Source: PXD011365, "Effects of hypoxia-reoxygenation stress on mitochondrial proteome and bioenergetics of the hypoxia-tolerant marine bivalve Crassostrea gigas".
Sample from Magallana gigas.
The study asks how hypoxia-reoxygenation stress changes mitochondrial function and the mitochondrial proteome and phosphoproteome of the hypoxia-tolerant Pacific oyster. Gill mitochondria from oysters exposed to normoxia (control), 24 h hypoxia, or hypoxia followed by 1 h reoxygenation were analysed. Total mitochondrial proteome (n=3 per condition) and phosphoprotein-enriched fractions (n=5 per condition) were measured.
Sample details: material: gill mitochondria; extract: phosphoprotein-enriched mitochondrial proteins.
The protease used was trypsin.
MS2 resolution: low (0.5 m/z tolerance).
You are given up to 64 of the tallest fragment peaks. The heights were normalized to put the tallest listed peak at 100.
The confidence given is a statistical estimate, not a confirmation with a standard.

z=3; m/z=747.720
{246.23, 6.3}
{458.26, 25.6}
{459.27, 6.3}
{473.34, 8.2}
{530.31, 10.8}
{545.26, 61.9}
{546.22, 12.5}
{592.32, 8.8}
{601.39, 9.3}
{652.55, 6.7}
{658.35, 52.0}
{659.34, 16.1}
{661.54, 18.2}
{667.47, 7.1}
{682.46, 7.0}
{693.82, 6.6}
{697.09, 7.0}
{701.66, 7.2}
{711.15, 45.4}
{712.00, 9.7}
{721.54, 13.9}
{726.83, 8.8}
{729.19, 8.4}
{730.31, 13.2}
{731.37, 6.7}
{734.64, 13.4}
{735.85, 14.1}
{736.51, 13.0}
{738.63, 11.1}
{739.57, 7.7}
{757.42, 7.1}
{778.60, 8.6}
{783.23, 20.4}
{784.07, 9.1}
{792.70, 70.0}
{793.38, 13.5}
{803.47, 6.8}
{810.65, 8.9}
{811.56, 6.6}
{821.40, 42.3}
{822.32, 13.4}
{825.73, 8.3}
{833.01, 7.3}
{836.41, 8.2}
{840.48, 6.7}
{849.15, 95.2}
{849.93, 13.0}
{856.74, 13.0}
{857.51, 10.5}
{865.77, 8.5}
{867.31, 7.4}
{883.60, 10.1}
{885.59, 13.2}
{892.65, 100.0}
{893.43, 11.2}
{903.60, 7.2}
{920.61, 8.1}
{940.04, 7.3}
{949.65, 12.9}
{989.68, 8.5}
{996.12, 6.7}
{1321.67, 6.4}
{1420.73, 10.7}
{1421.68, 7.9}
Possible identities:
  SYLDLFPKEDLVYLSPDAR, confident
PTMs: none
Formula: C104H157N23O32
Theoretical neutral mass: 2240.1365 Da
Observed mass: 2240.138 Da
Order not fixed by the main ion series: S1-Y2, L3-L5, F6-P7, K8-L11, P16-D17, A18-R19
Interpreted peaks: 246.23 y2, 458.26 y4, 545.26 y5, 658.35 y6, 821.40 y7, 920.61 y8, 825.73 y14++, 996.12 y17++, 592.32 b5, 836.41 b7, 1321.67 b11, 661.54 b11++, 1420.73 b12, 711.15 b12++, 792.70 b13++, 849.15 b14++, 892.65 b15++, 803.47 y7-H2O, 652.55 b11-H2O++, 883.60 b15-H2O++, 989.68 b17-H2O++, 459.27 y4 isotope, 546.22 y5 isotope, 659.34 y6 isotope, 822.32 y7 isotope, 1421.68 b12 isotope